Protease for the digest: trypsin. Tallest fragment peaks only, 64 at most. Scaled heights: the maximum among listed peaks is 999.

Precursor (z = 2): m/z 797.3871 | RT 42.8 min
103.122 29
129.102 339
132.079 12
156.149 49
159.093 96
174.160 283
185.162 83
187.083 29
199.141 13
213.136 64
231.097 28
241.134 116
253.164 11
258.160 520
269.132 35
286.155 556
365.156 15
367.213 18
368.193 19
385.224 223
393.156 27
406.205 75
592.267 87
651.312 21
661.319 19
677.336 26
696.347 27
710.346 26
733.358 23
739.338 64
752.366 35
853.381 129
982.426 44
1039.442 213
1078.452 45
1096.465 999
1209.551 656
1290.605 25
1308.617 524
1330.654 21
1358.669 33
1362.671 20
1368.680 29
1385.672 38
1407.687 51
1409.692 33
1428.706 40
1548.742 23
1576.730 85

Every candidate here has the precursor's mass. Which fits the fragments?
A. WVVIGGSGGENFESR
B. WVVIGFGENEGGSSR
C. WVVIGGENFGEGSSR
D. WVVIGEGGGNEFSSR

C: WVVIGGENFGEGSSR.

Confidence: 99%
Peak annotations: 159.09 is imm(W), 258.16 is a2, 286.16 is b2, 367.21 is b3-18, 385.22 is b3, 406.21 is y4, 592.27 is y6, 739.34 is y7, 853.38 is y8, 982.43 is y9, 1039.44 is y10, 1078.45 is y11-18, 1096.47 is y11, 1209.55 is y12, 1290.61 is y13-18, 1308.62 is y13, 1407.69 is y14